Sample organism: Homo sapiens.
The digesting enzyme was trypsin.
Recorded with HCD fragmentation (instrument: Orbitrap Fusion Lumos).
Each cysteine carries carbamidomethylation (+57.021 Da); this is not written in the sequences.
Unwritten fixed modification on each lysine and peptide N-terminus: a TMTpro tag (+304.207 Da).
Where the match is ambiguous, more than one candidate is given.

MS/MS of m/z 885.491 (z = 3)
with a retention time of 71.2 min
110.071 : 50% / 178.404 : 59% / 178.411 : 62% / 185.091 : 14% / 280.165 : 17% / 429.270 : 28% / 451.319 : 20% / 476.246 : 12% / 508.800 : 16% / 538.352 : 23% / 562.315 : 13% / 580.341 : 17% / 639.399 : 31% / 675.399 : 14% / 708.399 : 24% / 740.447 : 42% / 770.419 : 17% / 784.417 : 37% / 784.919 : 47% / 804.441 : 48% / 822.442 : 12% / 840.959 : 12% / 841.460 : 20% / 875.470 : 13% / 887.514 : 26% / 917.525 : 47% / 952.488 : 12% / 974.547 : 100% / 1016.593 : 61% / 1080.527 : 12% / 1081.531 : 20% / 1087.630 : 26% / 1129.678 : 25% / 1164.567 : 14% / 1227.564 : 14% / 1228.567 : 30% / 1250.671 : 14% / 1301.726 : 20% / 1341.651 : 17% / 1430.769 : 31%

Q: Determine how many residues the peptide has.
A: The peptide is 18 residues long.

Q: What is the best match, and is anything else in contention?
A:
#1 QELEIVIGDEHISFTTSK (confidence 99%)

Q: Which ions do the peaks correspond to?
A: immonium H (110.071), y1 (451.319), y2 (538.352), b2 (562.315), y3 (639.399), b3 (675.399), y4 (740.447), b11^2 (784.417), b11^2 M+1 (784.919), b4 (804.441), b12^2 (840.959), b12^2 M+1 (841.460), b13-18^2 (875.470), y5 (887.514), b5 (917.525), y6 (974.547), b6 (1016.593), y7 (1087.630), b7 (1129.678), b9 (1301.726), b10 (1430.769)